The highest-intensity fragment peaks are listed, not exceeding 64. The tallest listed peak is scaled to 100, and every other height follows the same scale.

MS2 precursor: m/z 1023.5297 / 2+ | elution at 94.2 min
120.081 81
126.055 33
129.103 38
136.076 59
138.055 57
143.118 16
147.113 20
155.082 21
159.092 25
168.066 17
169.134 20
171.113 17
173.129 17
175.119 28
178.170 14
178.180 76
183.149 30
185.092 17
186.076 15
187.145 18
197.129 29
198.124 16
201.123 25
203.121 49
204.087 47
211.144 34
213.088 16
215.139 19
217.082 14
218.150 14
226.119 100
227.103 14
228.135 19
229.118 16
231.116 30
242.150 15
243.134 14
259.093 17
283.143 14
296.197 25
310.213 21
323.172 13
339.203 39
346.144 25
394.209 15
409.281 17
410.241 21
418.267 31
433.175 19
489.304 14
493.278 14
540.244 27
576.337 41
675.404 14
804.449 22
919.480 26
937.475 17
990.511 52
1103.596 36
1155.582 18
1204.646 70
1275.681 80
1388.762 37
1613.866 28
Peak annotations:
mz,ion
147.113,y1 +K
218.150,y2 +A
418.267,y4 +SL
489.304,y5 +A
576.337,y6 +S
675.404,y7 +V
804.449,y8 +E
919.480,y9 +D
990.511,y10 +A
1103.596,y11 +L
1204.646,y12 +T
1275.681,y13 +A
1388.762,y14 +L
1613.866,y16 +PQ
231.116,b2 +MV
346.144,b3 +D
433.175,b4 +S
129.103,y1-H2O
201.123,y2-NH3
203.121,a2
339.203,int. PQL
410.241,int. PQLA
Possible identities:
  MVDSPQLATLADEVSASLAK	confident
Calculated monoisotopic mass: 2045.0351 Da
Precursor mass error: +4.8 ppm
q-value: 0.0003
Measured neutral mass: 2045.045 Da

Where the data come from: The sample: organism: Mus musculus; material: brain; treatment: sialidase. Proteins were subjected to digestion with trypsin. How were the spectra acquired? On Orbitrap Fusion Lumos, using HCD.